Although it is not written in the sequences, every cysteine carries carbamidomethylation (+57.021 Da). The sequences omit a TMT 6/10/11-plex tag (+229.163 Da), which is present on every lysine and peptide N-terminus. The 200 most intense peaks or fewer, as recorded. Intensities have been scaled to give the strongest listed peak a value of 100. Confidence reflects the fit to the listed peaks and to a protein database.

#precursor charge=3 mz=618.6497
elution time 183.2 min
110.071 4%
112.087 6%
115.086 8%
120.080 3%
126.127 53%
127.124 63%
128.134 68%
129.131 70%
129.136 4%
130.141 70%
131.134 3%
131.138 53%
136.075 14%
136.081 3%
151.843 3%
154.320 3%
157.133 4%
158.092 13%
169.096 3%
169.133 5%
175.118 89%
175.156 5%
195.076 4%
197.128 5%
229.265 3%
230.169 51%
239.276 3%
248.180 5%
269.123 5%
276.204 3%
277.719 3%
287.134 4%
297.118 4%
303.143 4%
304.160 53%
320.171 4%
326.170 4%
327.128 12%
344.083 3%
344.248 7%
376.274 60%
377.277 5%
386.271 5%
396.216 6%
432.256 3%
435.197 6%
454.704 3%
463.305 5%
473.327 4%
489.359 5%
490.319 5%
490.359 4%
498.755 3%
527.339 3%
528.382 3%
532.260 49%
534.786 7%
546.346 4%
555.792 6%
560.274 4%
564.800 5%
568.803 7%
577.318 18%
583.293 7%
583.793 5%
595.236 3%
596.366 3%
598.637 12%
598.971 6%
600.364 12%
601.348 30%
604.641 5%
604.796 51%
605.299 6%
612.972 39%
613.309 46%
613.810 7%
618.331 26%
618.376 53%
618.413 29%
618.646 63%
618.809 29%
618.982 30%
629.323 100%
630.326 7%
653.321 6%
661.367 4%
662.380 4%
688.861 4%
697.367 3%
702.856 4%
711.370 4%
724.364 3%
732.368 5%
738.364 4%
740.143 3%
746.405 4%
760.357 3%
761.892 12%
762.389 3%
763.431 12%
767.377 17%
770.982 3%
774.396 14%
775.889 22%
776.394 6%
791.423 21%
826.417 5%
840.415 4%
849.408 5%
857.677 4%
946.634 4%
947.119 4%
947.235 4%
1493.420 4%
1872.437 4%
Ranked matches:
1. RFEEYRDPVEER 99%
Modified residues: only the fixed ones
Calculated mass: 1852.9271 Da
Explained intensity: 68%
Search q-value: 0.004
Taxon: Chlamydomonas reinhardtii
Precursor neutral mass: 1852.927 Da
Fragment ions:
- 629.32: y(5)
- 175.12: y(1)
- 129.13: tag reporter
- 130.14: tag reporter
- 128.13: tag reporter
- 127.12: tag reporter
- 618.65: precursor+++
- 131.14: tag reporter
- 126.13: tag reporter
- 304.16: y(2)
- 230.17: whole tag
- 604.80: b(7)-NH3++
- 532.26: y(8)++
- 613.31: precursor-NH3+++ isotope
- 612.97: precursor-NH3+++
- 618.98: precursor+++ isotope
- 775.89: b(10)++
- 791.42: b(4)
- 767.38: b(10)-NH3++
- 136.08: Y immonium
- 774.40: b(4)-NH3
- 158.09: y(1)-NH3
- 763.43: a(4)
- 630.33: y(5) isotope
- 112.09: R-NH3 immonium
- 396.22: b(4)++
- 776.39: b(10)++ isotope
- 435.20: int. YRD
- 605.30: b(7)-NH3++ isotope
- 653.32: b(8)-NH3++
- 555.79: b(6)++
- 386.27: b(1)
- 197.13: int. PV
- 169.13: int. PV-CO
- 840.42: b(11)++
- 287.13: y(2)-NH3
- 702.86: b(9)-NH3++
- 662.38: b(3)
- 711.37: b(9)++
- 129.14: tag reporter
- 326.17: int. PVE
- 320.17: int. YR
- 120.08: F immonium
- 131.13: tag reporter

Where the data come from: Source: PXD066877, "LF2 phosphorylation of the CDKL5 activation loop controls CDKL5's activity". The sample originates from Chlamydomonas reinhardtii. Recorded for this sample: method: TMT 6-plex, Q Exactive Plus. Protein cleavage by trypsin. Fragmentation by HCD.